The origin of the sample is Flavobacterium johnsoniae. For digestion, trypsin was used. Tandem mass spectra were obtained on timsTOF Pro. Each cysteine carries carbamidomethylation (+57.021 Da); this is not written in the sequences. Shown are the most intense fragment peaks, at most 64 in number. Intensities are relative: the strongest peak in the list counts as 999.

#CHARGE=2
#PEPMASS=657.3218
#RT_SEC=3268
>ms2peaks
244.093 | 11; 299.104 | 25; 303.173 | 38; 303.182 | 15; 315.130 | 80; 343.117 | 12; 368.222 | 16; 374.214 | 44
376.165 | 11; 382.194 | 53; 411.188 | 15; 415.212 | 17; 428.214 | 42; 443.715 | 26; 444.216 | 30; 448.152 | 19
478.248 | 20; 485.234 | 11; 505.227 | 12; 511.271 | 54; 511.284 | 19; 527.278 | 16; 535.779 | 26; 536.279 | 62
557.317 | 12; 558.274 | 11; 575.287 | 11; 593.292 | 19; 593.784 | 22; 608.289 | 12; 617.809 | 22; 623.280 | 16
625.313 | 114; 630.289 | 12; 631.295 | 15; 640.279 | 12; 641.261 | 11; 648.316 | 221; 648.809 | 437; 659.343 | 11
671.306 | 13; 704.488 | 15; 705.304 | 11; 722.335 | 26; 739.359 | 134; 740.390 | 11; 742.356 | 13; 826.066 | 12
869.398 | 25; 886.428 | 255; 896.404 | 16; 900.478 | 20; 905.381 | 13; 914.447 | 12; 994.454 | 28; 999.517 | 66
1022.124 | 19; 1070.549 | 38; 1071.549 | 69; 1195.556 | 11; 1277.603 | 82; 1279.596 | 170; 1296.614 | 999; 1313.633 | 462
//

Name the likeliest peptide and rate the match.
QDAIFNNHAQR (0.99)

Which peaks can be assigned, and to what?
244.093 b2; 303.182 y2; 315.130 b3; 374.214 y3; 411.188 b4-NH3; 428.214 b4; 443.715 y7^2; 511.271 y4; 535.779 y9^2; 575.287 b5; 593.292 y10^2; 608.289 y5-NH3; 625.313 y5; 648.316 precursor-H2O^2; 648.809 precursor-NH3^2; 722.335 y6-NH3; 739.359 y6; 869.398 y7-NH3; 886.428 y7; 999.517 y8; 1070.549 y9; 1313.633 precursor

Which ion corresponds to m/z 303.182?
At m/z 303.182: y2, corresponding to the last 2 residues (QR), charge 1+.

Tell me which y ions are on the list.
y2, y3, y4, y5, y6, y7, y8, y9 and y10.

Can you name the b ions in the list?
b2, b3, b4 and b5.